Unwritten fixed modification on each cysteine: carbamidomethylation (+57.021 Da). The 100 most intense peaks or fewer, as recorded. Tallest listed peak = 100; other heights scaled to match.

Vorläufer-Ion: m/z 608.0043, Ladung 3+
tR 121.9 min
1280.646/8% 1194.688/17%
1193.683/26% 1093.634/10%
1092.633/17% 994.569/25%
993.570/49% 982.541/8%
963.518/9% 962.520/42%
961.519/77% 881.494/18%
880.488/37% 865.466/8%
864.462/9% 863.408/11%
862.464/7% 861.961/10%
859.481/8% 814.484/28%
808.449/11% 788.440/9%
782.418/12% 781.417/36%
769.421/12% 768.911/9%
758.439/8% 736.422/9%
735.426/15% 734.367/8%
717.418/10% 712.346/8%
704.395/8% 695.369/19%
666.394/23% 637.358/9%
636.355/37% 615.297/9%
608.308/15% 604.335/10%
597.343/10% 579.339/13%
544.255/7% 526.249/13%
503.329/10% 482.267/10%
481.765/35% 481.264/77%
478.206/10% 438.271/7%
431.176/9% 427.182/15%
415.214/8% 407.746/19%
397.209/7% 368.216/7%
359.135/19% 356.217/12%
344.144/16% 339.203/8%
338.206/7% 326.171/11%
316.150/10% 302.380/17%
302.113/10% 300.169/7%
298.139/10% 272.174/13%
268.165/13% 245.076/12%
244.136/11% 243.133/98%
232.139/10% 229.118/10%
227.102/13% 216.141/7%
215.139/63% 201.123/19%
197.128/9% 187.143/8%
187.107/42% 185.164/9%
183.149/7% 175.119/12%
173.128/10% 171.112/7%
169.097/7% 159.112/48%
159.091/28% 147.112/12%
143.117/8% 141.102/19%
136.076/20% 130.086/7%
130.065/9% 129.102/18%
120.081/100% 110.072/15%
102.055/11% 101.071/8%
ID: VSVEDVTVLVDYTVRK [0.99]
Modifications: none; Molecular formula: C81H136N20O27; Calculated mass: 1820.9884 Da; Mass error: +1.5 ppm; Cleavages seen: 12 of 15; Precursor neutral mass: 1820.991 Da; Order taken from the database: D5-V6, T13-R15
Peaks accounted for:
- 147.112: y_1 +K
- 503.329: y_4 +TVR
- 666.394: y_5 +Y
- 781.417: y_6 +D
- 880.488: y_7 +V
- 993.570: y_8 +L
- 1092.633: y_9 +V
- 1193.683: y_10 +T
- 597.343: y_10(2+)
- 704.395: y_12(2+) +DV
- 768.911: y_13(2+) +E
- 861.961: y_15(2+) +SV
- 187.107: b_2 +VS
- 415.214: b_4 +VE
- 129.102: y_1-H2O
- 130.086: y_1-NH3
- 169.097: b_2-H2O
- 268.165: b_3-H2O
- 397.209: b_4-H2O
- 712.346: b_7-H2O
- 159.112: a_2
- 298.139: internal SVE-H2O
- 316.150: internal SVE
- 344.144: internal VED
- 431.176: internal SVED
- 102.055: immonium E
- 136.076: immonium Y
- 769.421: y_13(2+) M+1
- 782.418: y_6 M+1
- 862.464: y_15(2+) M+1
- 881.494: y_7 M+1
- 994.569: y_8 M+1
- 1093.634: y_9 M+1
- 1194.688: y_10 M+1

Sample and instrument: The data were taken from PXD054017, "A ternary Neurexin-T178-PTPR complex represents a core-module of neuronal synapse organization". The study's record names Mus musculus and Rattus norvegicus. Experimental condition: material: brain membrane fraction; treatment: none (input membranes); method: Q Exactive HF-X, HCD top25. Digestion of the proteins employed trypsin. Fragmented by HCD.